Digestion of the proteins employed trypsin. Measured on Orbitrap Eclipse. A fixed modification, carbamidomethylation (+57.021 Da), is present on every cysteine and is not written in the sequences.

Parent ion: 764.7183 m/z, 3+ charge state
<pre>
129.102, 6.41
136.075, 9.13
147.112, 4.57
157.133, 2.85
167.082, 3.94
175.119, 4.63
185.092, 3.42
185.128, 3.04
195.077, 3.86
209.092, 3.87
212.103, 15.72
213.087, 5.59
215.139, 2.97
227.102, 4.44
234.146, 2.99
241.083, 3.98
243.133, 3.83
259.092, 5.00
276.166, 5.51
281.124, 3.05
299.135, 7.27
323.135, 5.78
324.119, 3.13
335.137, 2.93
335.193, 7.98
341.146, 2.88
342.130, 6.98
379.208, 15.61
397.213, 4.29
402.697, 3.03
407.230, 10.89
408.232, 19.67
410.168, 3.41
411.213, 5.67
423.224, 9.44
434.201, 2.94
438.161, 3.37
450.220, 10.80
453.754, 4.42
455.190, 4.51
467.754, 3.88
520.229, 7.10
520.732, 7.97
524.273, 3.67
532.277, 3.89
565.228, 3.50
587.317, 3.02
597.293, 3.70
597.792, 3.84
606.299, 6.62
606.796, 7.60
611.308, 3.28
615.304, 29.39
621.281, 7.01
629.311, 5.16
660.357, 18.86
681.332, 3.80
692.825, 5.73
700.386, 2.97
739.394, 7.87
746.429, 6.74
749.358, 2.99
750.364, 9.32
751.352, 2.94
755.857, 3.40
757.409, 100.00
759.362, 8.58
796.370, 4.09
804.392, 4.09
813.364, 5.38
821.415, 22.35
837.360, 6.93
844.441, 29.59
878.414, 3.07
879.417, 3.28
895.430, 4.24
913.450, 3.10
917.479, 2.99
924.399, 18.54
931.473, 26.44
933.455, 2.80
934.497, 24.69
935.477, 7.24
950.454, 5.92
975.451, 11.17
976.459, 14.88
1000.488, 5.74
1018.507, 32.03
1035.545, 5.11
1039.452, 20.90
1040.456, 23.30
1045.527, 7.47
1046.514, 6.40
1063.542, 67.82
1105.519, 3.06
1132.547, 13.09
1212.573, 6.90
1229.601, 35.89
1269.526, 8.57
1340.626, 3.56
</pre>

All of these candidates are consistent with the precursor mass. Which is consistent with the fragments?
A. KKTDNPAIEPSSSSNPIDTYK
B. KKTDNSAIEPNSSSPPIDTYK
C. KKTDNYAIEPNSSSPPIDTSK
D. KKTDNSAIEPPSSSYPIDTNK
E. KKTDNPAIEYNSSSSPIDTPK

Choice C, KKTDNYAIEPNSSSPPIDTSK. The matched b and y ions number 3 for A, 3 for B, 22 for C, 3 for D and 10 for E.

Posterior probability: 99%
Peak annotations: 757.409 is y7, 1063.542 is b9, 1229.601 is y12, 1018.507 is y10, 844.441 is y8, 615.304 is y12++, 931.473 is y9, 934.497 is b8, 821.415 is b7, 660.357 is y6, 212.103 is int PN, 379.208 is y7++, 1132.547 is y11, 450.220 is y4, 423.224 is int PPID, 136.075 is Y immonium, 759.362 is b14-H2O++, 335.193 is y3, 739.394 is y7-H2O, 606.796 is y12-NH3++, 1045.527 is b9-H2O, 299.135 is int PNS, 1212.573 is y12-NH3, 606.299 is y12-H2O++, 129.102 is b2++, 1046.514 is b9-NH3, 323.135 is int EPN-H2O, 1000.488 is y10-H2O, 411.213 is b7++, 629.311 is b11-NH3++, 1035.545 is a9, 147.112 is y1, 227.102 is int EP, 804.392 is b7-NH3, 167.082 is int SP-H2O, 532.277 is b9++, 467.754 is b8++, 209.092 is int EP-H2O, 243.133 is int IE, 681.332 is b12++, 524.273 is int PPIDT, 1340.626 is y13-H2O, 185.092 is int SP, 611.308 is int PPIDTS, 281.124 is int PNS-H2O, 185.128 is int AI, 402.697 is b7-NH3++, 587.317 is b5, 234.146 is y2, 917.479 is b8-NH3, 215.139 is int IE-CO, 341.146 is int EPN, 157.133 is int AI-CO